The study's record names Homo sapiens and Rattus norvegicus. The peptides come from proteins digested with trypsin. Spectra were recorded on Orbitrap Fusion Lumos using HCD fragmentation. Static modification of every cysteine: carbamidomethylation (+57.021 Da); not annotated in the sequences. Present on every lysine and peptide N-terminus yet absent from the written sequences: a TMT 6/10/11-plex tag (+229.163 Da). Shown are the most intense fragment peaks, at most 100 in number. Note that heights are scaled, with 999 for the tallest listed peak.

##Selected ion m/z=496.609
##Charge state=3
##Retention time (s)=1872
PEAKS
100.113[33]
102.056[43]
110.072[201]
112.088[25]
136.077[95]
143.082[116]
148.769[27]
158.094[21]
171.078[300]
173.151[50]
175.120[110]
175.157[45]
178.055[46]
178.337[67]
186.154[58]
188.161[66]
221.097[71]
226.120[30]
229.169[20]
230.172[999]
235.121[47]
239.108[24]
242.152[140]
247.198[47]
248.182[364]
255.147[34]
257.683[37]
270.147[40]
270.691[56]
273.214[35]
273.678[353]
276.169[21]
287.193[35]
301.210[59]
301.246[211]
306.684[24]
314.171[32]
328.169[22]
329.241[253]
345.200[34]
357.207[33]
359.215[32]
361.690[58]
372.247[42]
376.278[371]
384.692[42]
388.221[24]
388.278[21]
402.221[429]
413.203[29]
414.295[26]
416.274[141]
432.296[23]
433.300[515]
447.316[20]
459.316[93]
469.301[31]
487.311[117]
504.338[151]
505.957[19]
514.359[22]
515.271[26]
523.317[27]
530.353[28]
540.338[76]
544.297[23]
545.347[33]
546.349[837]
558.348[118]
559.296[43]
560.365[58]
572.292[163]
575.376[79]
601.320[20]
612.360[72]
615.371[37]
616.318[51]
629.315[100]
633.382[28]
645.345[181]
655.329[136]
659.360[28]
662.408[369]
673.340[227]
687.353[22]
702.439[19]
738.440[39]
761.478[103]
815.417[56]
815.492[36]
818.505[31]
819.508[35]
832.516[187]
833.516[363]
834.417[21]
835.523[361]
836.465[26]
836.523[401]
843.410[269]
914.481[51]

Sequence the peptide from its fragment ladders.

The neutral mass is 1486.805 Da for the 3+ precursor at m/z 496.609.

y series from the C-terminal end, starting value H2O + H+ (19.018):
y1 376.278: +357.260 = K(+229.16)
y2 433.300: +57.022 = G
y3 546.349: +113.049 = P(+15.99)
y? 702.439: +156.090 = possibly R, or G + V
y? 815.492: +113.053 = P(+15.99)
From the end of the y ladder to the whole peptide (MH+): 672.32 = a gap, not read here

Start at 1.007 (a proton) and follow the b series from the N-terminus:
b1 287.193: +286.186 = G with the terminal +229.16
b2 402.221: +115.028 = D
b3 515.271: +113.050 = P(+15.99)
b4 572.292: +57.021 = G
b5 673.340: +101.048 = T
b? 843.410: +170.070 = a gap, not read here

Given the precursor mass, the b ion at 843.410 and the y ion at 702.439 break bonds that are 57.03 apart: G
Given the precursor mass, the b ion at 843.410 and the y ion at 546.349 break bonds that are 99.06 apart: V

The spectrum matches GDP(ox)GTP(ox)GVP(ox)GK, whose calculated mass is 1486.803 Da.

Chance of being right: 0.90
Interpreted peaks:
  376.278 y1
  433.300 y2
  546.349 y3
  273.678 y3++
  702.439 y5
  815.492 y6
  601.320 y10++
  287.193 b1
  402.221 b2
  515.271 b3
  572.292 b4
  673.340 b5
  843.410 b7
  416.274 y2-NH3
  655.329 b5-H2O
  544.297 a4
  645.345 a5
  815.417 a7
  270.147 internal P(ox)GV
  230.172 tag ion